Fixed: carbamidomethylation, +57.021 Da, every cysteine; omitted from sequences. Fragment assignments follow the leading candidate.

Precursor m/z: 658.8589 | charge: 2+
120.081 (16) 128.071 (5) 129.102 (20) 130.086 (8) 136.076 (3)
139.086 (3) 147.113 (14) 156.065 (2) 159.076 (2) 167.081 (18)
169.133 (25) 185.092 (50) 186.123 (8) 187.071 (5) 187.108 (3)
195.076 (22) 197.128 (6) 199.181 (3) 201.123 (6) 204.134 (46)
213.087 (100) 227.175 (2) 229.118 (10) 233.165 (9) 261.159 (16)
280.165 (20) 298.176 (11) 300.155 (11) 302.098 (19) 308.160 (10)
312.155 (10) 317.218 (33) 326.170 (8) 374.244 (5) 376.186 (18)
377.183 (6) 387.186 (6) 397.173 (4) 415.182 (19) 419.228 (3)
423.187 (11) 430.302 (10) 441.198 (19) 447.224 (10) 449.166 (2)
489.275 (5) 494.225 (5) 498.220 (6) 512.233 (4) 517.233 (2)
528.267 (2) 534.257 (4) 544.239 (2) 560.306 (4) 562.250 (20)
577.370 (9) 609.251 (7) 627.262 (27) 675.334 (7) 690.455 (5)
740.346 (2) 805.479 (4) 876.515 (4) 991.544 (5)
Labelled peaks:
imm. F 120.081
a1 128.071
y1-H2O 129.102
y1-NH3 130.086
y1 147.113
b1 156.065
internal-DA-CO 159.076
a2 185.092
y2-H2O 186.123
internal-DA 187.071
y2-NH3 187.108
b2-H2O 195.076
internal-II-CO 199.181
internal-LD-CO 201.123
y2 204.134
b2 213.087
internal-II 227.175
internal-LD 229.118
internal-IF-CO 233.165
internal-IF 261.159
a3 298.176
internal-LDA 300.155
internal-DAD 302.098
b3-H2O 308.160
y3 317.218
b3 326.170
internal-IFI 374.244
internal-DIF 376.186
internal-LDAD 415.182
b4-H2O 423.187
y4 430.302
b4 441.198
internal-ADIF 447.224
b5-H2O 494.225
b5 512.233
y5 577.370
b6-H2O 609.251
b6 627.262
y6 690.455
b7 740.346
y7 805.479
y8 876.515
y9 991.544
Assignment: (+26.02)-EGLDADIFIIGK
Estimated confidence: 0.85
Modified residues: an acetaldehyde adduct on the N-terminus; Monoisotopic mass: 1315.7024 Da; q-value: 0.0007; Precursor neutral mass: 1315.703 Da

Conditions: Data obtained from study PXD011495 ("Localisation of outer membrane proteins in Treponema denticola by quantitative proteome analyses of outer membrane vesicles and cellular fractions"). The origin of the sample is Treponema denticola ATCC 35405. Sample conditions: strain: ATCC 35405. The sample was digested using trypsin. Source instrument: Q Exactive.